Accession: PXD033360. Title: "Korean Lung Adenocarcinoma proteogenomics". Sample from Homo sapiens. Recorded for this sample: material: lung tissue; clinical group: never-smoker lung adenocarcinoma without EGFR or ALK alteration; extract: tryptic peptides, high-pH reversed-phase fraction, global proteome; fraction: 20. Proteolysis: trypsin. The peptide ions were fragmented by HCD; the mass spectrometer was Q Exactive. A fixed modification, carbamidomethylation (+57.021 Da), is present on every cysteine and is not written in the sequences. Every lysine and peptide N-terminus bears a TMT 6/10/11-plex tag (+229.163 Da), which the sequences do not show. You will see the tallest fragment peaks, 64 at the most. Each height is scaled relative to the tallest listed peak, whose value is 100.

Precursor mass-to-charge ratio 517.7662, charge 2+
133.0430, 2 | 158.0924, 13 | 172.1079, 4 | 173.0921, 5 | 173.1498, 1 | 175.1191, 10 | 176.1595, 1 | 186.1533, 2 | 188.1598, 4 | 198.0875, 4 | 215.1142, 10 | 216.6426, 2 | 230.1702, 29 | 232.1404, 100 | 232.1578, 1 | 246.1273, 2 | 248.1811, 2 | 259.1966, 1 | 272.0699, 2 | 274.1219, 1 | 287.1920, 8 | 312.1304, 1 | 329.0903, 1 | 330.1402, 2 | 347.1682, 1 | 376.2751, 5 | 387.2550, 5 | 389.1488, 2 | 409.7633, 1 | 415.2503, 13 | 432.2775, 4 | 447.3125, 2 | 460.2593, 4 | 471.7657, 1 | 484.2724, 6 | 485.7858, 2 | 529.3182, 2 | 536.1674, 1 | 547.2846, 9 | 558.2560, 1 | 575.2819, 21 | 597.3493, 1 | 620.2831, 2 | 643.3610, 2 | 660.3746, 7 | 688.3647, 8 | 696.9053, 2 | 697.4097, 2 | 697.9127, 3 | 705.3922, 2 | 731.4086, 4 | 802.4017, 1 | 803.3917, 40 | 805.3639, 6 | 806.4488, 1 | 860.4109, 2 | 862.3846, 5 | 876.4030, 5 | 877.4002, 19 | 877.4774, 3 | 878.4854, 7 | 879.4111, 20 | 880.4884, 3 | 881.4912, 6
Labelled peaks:
m/z 175.12: y1 +R
m/z 232.14: y2 +G
m/z 347.17: y3 +D
m/z 620.28: y5 +CL
m/z 287.19: b1 +G
m/z 415.25: b2 +Q
m/z 575.28: b3 +C
m/z 688.36: b4 +L
m/z 803.39: b5 +D
m/z 860.41: b6 +G
m/z 158.09: y1-NH3
m/z 215.11: y2-NH3
m/z 330.14: y3-NH3
m/z 558.26: b3-NH3
m/z 259.20: a1
m/z 387.26: a2
m/z 547.28: a3
m/z 660.37: a4
m/z 246.13: internal CL-CO
m/z 274.12: internal CL
m/z 389.15: internal CLD
m/z 133.04: immonium C(cam)
m/z 230.17: tag ion
Peptide call: GQCLDGR
Chance of being right: 0.99
Mods: only the fixed ones
Error: +0.1 ppm
Cleavages seen: 6 of 6
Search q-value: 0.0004
Source protein: Tenascin-X (TNXB, P22105)
Location: 567-573
Taxon: Homo sapiens